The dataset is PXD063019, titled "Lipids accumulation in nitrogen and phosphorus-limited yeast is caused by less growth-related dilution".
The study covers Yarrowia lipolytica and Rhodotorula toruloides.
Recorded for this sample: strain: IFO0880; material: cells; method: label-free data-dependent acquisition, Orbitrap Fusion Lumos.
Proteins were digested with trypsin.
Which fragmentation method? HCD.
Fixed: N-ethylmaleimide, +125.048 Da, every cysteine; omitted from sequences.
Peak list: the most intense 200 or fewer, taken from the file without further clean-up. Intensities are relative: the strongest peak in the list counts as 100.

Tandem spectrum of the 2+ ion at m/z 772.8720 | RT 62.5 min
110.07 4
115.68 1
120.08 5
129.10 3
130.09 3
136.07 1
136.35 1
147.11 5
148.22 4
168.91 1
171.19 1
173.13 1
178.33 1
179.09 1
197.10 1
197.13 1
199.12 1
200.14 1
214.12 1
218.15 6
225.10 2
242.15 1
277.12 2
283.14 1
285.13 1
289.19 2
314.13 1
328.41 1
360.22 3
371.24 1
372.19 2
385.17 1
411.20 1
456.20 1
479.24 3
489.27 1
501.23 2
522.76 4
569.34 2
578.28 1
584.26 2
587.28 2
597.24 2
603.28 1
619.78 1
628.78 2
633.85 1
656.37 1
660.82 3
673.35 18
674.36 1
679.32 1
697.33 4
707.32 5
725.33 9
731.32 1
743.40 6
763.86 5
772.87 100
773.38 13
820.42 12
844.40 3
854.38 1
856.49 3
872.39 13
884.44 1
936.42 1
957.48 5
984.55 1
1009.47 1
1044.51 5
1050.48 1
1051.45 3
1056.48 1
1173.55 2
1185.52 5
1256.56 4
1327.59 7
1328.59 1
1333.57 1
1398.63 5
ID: (-17.03)-QIFESHFPSEAAAK - almost certain
Mods: cyclisation to pyroglutamate on the N-terminus; Calculated mass: 1543.7307 Da; Precursor error: -0.8 ppm; Backbone bonds with an ion: 11 of 13; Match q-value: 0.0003; Observed mass: 1543.729 Da; Order not fixed by the main ion series: Q1-I2, P8-S9
Annotation: 110.07 = imm. H, 120.08 = imm. F, 129.10 = y1-H2O+, 130.09 = y1-NH3+, 147.11 = y1+, 197.13 = a2+, 200.14 = y2-H2O+, 214.12 = int AAA, 218.15 = y2+, 277.12 = int FE, 289.19 = y3+, 314.13 = int PSE, 360.22 = y4+, 372.19 = b3+, 385.17 = int PSEA, 479.24 = y9++, 489.27 = y5+, 501.23 = b4+, 522.76 = y10++, 578.28 = y11-H2O++, 584.26 = b10-H2O++, 587.28 = y11++, 619.78 = b11-H2O++, 628.78 = b11++, 660.82 = y12++, 673.35 = y7+, 674.36 = y7+ iso1, 697.33 = a6+, 707.32 = b6-H2O+, 725.33 = b6+, 763.86 = prec-H2O++, 772.87 = prec++, 820.42 = y8+, 844.40 = a7+, 854.38 = b7-H2O+, 872.39 = b7+, 957.48 = y9+, 1044.51 = y10+, 1056.48 = b9+, 1173.55 = y11+, 1185.52 = b10+, 1256.56 = b11+, 1327.59 = b12+, 1328.59 = b12+ iso1, 1398.63 = b13+
Likely co-fragmented peptide: SHGWEPLEDPGQQISSPPLSR (3+), giving 225.10 = b2+, 569.34 = y5+, 597.24 = b5+, 656.37 = y6+, 743.40 = y7+, 856.49 = y8+, 936.42 = b8+, 984.55 = y9+, 1051.45 = b9+